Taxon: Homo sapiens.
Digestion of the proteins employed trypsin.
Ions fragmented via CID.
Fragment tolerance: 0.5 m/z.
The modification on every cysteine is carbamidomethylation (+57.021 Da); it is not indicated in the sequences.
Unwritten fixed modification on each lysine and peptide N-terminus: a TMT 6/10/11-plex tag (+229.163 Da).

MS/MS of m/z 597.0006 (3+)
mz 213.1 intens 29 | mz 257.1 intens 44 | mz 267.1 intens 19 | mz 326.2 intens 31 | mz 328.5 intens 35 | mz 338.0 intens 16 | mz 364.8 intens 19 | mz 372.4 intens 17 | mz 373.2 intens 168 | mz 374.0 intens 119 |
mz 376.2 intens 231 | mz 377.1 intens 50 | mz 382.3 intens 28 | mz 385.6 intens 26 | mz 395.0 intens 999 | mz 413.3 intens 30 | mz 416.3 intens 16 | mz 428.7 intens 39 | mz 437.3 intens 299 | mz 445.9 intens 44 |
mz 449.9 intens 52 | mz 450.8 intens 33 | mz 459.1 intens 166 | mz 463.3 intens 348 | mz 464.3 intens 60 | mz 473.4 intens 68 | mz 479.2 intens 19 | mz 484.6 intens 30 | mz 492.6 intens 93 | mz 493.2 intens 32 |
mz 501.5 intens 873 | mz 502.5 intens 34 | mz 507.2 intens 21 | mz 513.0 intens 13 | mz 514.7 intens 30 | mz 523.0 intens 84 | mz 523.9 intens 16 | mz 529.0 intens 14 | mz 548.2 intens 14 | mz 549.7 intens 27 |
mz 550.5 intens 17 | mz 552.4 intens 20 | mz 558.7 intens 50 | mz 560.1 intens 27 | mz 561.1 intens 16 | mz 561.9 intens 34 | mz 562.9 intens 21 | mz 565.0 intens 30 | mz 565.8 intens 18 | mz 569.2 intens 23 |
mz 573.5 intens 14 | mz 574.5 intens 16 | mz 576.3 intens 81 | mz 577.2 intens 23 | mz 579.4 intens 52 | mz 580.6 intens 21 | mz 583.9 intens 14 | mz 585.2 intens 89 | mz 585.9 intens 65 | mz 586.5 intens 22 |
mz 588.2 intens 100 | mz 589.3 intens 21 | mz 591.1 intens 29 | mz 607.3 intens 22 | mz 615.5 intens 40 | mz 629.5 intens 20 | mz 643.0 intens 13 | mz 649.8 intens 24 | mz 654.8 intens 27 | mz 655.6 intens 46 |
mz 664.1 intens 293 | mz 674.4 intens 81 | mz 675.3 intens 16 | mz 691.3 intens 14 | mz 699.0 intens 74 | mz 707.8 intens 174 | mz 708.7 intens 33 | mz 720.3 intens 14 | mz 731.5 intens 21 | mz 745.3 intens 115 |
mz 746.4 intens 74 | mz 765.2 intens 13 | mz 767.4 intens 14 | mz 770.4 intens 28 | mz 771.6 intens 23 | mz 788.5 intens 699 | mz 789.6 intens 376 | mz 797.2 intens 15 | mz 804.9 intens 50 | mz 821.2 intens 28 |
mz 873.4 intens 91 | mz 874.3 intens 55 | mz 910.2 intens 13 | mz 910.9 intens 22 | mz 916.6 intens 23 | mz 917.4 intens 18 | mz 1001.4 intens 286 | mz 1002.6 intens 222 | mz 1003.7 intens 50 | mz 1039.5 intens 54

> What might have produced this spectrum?
GSVSNAQQPDLSK
Estimated confidence: 0.99

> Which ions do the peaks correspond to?
373.2 b(6)²⁺ | 376.2 y(1) | 377.1 y(1) M+1 | 395.0 y(5)²⁺ | 437.3 b(7)²⁺ | 459.1 y(6)²⁺ | 463.3 y(2) | 464.3 y(2) M+1 | 501.5 b(8)²⁺ | 523.0 y(7)²⁺ | 576.3 y(3) | 577.2 y(3) M+1 | 664.1 b(11)²⁺ | 674.4 b(5) | 675.3 b(5) M+1 | 745.3 b(6) | 770.4 y(5)-H2O | 788.5 y(5) | 789.6 y(5) M+1 | 873.4 b(7) | 874.3 b(7) M+1 | 916.6 y(6) | 1001.4 b(8) | 1002.6 b(8) M+1

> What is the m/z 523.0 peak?
The ion y(7)²⁺ accounts for m/z 523.0: the last 7 residues (QQPDLSK), charge 2+.

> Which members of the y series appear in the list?
y1, y2, y3, y5, y6 and y7.

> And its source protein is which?
Glucocorticoid receptor (NR3C1, P04150), residues 68 to 80.

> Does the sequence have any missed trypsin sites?
Missed sites: 0.